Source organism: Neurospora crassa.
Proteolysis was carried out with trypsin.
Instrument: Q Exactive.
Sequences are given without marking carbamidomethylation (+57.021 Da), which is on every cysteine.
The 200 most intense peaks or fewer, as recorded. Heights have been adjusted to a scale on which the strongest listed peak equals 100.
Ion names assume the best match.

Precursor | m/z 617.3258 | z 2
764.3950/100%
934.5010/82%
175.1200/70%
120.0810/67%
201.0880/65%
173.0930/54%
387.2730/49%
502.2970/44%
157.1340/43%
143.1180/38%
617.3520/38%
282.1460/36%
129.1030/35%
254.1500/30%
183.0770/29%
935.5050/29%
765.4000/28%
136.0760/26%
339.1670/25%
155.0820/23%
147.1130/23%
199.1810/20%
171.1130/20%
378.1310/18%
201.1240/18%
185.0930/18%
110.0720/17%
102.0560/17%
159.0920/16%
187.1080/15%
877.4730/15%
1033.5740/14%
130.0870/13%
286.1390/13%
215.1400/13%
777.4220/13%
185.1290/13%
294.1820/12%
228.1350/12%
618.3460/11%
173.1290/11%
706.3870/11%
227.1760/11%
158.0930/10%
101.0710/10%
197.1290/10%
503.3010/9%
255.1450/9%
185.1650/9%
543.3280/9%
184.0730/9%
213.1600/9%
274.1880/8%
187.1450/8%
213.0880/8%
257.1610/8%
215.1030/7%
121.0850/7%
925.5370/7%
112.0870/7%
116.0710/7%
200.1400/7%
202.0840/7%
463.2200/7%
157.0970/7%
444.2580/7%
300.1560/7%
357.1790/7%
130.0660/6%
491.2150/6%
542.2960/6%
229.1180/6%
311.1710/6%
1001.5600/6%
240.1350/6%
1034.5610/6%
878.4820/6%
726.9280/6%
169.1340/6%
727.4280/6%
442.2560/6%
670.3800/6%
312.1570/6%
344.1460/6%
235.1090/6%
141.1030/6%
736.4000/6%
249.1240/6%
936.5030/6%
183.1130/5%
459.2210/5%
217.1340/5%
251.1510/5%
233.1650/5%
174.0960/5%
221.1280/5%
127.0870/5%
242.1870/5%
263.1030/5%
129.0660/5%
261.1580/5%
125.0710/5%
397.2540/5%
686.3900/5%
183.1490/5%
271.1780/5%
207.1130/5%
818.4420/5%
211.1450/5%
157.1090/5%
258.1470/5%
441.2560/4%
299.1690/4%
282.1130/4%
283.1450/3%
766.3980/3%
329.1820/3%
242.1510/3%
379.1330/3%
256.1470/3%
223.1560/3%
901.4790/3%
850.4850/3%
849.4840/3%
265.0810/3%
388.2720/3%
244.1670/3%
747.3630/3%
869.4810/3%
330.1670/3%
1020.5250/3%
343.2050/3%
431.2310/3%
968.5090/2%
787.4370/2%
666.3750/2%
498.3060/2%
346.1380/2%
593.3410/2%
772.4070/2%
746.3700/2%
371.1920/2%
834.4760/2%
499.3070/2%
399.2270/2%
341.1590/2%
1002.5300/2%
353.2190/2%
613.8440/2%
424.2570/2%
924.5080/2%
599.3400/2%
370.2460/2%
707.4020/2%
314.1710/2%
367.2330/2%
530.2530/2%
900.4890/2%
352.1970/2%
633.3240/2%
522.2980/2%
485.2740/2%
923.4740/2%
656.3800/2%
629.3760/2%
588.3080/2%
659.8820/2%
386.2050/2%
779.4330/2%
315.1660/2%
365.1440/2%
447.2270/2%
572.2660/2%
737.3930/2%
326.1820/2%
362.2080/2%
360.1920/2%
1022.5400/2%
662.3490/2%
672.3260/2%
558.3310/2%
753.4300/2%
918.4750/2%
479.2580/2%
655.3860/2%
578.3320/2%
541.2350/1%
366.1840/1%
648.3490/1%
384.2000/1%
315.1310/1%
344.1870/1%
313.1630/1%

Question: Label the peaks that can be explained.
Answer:
a1	102.0560
immonium R-17	112.0870
immonium F	120.0810
immonium F isotope	121.0850
int(VG-28)	129.1030
int(AV-28)	143.1180
int(VG)	157.0970
y1-18	157.1090
y1-17	158.0930
int(AV)	171.1130
a2	173.0930
a2 isotope	174.0960
y1	175.1200
b2-18	183.0770
int(LV-28)	185.1650
b2	201.0880
int(DL-28)	201.1240
int(LV)	213.1600
int(AVG)	228.1350
int(DL)	229.1180
int(IF-28)	233.1650
int(FD-28)	235.1090
y2-17	257.1610
int(IF)	261.1580
int(FD)	263.1030
y2	274.1880
b3-18	282.1460
b3	300.1560
a4	329.1820
b4-18	339.1670
int(DDL)	344.1460
b4	357.1790
y3-17	370.2460
int(FDD)	378.1310
int(FDD) isotope	379.1330
y3	387.2730
y4-17	485.2740
int(IFDD)	491.2150
y4	502.2970
y4 isotope	503.3010
y6-17	747.3630
y6	764.3950
y6 isotope	765.4000
y6 2nd isotope	766.3980
y7	877.4730
y7 isotope	878.4820
y8	934.5010
y8 isotope	935.5050
y8 2nd isotope	936.5030
y9	1033.5740

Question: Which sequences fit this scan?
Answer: EAVGIFDDLVR
Estimated confidence: 99%
Other candidates: nothing close

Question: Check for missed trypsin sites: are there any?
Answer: Missed sites: 0.

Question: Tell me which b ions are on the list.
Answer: b2, b3 and b4.